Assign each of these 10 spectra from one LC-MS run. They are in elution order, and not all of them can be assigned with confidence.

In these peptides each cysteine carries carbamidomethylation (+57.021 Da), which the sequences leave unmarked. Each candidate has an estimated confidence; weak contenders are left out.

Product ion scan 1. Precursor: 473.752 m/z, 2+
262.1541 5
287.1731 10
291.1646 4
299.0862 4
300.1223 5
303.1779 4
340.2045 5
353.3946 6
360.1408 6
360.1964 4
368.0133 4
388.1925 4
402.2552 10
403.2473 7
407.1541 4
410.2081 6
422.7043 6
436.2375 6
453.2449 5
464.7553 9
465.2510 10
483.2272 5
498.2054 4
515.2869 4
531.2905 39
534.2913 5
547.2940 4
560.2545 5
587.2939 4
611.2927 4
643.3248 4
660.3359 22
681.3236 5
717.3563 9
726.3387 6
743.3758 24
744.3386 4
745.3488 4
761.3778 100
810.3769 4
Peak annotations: 287.1731 -> b3, 360.1408 -> internal TEE, 436.2375 -> y7-H2O 2+, 531.2905 -> y4, 660.3359 -> y5, 743.3758 -> y6-H2O, 744.3386 -> y6-NH3, 761.3778 -> y6
Proposed peptides: {"GKTEELNR": "strong"}
Protein's organism: Brucella abortus

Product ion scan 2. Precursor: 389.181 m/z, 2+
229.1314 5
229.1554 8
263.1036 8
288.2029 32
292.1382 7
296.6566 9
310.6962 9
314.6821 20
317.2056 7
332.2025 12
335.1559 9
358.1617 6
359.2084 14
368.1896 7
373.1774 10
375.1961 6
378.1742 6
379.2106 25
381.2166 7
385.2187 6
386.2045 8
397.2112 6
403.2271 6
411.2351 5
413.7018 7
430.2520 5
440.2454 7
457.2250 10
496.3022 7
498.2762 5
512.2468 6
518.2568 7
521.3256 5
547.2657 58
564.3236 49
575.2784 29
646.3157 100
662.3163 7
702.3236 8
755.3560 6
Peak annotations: 288.2029 -> y2, 385.2187 -> y3-H2O, 386.2045 -> y3-NH3, 403.2271 -> y3, 518.2568 -> y4, 575.2784 -> y5, 646.3157 -> y6
Proposed peptides: {"MAGDDLR": "very strong"}
Protein's organism: Brucella abortus

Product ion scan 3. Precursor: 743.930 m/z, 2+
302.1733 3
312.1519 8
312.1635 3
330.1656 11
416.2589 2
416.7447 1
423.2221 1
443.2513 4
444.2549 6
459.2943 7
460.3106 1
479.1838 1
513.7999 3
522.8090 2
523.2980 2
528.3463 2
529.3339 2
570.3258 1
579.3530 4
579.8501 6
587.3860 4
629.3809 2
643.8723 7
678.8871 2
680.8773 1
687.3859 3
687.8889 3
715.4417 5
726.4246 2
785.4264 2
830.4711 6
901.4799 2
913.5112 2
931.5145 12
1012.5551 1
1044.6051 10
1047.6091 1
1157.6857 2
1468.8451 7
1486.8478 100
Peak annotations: 302.1733 -> a3, 312.1519 -> b3-H2O, 330.1656 -> b3, 443.2513 -> b4, 459.2943 -> y4, 513.7999 -> y10-H2O 2+, 522.8090 -> y10 2+, 579.3530 -> y11 2+, 587.3860 -> y5, 643.8723 -> y12 2+, 687.3859 -> y13 2+, 687.8889 -> y13 2+ isotope, 715.4417 -> y7, 830.4711 -> y8, 913.5112 -> y9-H2O, 931.5145 -> y9, 1044.6051 -> y10, 1157.6857 -> y11, 1486.8478 -> parent
Proposed peptides: {"ISEILTDGAKPSKK": "very strong"}
Protein's organism: Brucella abortus

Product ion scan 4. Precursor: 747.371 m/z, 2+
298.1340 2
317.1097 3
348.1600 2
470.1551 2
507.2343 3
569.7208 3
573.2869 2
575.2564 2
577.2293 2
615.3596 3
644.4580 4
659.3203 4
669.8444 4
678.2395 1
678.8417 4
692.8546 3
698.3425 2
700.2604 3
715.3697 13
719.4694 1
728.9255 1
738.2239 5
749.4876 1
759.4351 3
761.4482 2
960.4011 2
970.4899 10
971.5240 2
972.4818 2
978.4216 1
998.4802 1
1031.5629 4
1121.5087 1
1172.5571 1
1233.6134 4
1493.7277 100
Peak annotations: 348.1600 -> b3, 577.2293 -> b5, 715.3697 -> parent-CH4SO 2+, 759.4351 -> y6, 960.4011 -> b9-H2O, 978.4216 -> b9, 1031.5629 -> y9, 1172.5571 -> b11-H2O, 1233.6134 -> y11, 1493.7277 -> parent
Proposed peptides: {"M(+15.99)ISDNSADKLVER": "strong"}
Protein's organism: Brucella abortus

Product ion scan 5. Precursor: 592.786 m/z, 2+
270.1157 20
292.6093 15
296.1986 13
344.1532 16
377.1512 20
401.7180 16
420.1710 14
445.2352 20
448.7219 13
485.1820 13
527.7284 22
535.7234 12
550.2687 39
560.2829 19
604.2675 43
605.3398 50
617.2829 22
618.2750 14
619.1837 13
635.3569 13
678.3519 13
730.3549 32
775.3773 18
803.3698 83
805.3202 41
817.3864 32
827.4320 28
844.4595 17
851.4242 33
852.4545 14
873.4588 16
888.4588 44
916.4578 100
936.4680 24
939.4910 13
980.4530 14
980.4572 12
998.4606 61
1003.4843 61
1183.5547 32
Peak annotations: 775.3773 -> a7, 803.3698 -> b7, 851.4242 -> y7, 852.4545 -> b8-CH4SO, 888.4588 -> a8, 916.4578 -> b8, 939.4910 -> b9-CH4SO, 980.4530 -> y8-H2O, 998.4606 -> y8, 1003.4843 -> b9
Proposed peptides: {"SVM(+15.99)DRPTISY": "very strong"}
Protein's organism: Brucella abortus

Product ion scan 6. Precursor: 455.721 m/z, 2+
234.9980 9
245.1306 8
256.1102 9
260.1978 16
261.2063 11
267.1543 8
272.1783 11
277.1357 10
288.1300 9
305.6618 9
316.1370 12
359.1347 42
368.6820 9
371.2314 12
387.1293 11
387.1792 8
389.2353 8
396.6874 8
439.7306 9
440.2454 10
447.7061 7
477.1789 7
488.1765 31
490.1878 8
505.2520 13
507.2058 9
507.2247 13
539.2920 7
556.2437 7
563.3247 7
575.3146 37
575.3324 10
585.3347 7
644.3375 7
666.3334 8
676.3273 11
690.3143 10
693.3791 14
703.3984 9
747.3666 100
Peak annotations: 260.1978 -> y2, 359.1347 -> internal GDW, 371.2314 -> y3-H2O, 389.2353 -> y3, 488.1765 -> internal GDWE, 575.3146 -> y4, 747.3666 -> y6
Proposed peptides: {"YGDWEIK": "strong"}
Protein's organism: Brucella abortus

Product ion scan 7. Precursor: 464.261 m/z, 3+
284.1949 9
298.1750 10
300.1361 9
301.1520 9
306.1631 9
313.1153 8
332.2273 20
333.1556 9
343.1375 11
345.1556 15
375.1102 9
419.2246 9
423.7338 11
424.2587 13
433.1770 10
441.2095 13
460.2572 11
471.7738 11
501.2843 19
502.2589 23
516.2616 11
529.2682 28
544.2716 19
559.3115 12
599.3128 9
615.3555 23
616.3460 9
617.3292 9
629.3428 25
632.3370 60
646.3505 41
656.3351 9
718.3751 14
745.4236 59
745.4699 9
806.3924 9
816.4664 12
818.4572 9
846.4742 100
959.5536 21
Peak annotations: 301.1520 -> internal DGK, 332.2273 -> y3, 333.1556 -> internal AGGF, 423.7338 -> y8 2+, 471.7738 -> y9-NH3 2+, 544.2716 -> y5-NH3, 632.3370 -> y6, 646.3505 -> b7, 745.4236 -> y7, 846.4742 -> y8, 959.5536 -> y9
Proposed peptides: {"VAGGFLTIANDGKK": "strong"}
Protein's organism: Brucella abortus

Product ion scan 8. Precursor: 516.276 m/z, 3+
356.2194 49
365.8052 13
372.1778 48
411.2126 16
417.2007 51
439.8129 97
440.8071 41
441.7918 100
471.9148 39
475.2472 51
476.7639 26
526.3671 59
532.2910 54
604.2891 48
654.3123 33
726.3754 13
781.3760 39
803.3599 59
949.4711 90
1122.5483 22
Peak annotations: 356.2194 -> b3, 372.1778 -> internal EIE, 475.2472 -> y9 2+, 781.3760 -> y7, 949.4711 -> y9
Proposed peptides: {"IEIEIPAEHPAAEK": "weak"}

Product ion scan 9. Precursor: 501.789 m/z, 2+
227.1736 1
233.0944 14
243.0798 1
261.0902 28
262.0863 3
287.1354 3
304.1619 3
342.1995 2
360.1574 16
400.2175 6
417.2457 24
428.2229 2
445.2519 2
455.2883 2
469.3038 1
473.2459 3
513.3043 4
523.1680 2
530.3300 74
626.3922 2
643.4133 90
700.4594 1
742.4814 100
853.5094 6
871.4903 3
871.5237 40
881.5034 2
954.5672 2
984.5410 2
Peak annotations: 227.1736 -> internal IL, 233.0944 -> a2, 243.0798 -> b2-H2O, 261.0902 -> b2, 287.1354 -> y2-NH3, 304.1619 -> y2, 342.1995 -> internal EVI, 360.1574 -> b3, 400.2175 -> y3-NH3, 417.2457 -> y3, 455.2883 -> internal EVIL, 469.3038 -> internal ILLE, 473.2459 -> b4, 513.3043 -> y4-NH3, 530.3300 -> y4, 626.3922 -> y5-NH3, 643.4133 -> y5, 742.4814 -> y6, 853.5094 -> y7-H2O, 871.5237 -> y7
Proposed peptides: {"MEVILLER": "very strong"}
Protein's organism: Brucella abortus

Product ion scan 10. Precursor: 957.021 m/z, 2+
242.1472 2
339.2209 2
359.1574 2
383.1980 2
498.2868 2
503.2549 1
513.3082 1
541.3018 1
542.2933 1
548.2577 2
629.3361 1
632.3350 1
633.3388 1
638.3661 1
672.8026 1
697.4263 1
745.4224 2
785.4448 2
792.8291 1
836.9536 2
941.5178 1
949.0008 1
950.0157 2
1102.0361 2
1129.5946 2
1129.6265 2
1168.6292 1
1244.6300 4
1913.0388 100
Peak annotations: 242.1472 -> b3, 513.3082 -> a6, 541.3018 -> b6, 632.3350 -> y5, 745.4224 -> y6, 1129.6265 -> y10, 1168.6292 -> b12, 1244.6300 -> y11, 1913.0388 -> parent
Proposed peptides: {"AAVDALKDGDVLLLENTR": "strong"}
Protein's organism: Brucella abortus

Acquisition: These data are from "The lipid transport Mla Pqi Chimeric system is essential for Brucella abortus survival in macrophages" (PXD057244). organism=Brucella abortus. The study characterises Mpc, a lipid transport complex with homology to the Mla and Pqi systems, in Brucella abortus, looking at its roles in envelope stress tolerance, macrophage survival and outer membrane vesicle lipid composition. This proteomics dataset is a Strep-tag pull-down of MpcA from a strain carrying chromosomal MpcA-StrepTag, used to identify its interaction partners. Sample conditions: material: cell lysate; extract: Strep-tag affinity pull-down of MpcA (MagStrep XT beads). The digest was prepared with trypsin. Mass spectrometer used: timsTOF Pro.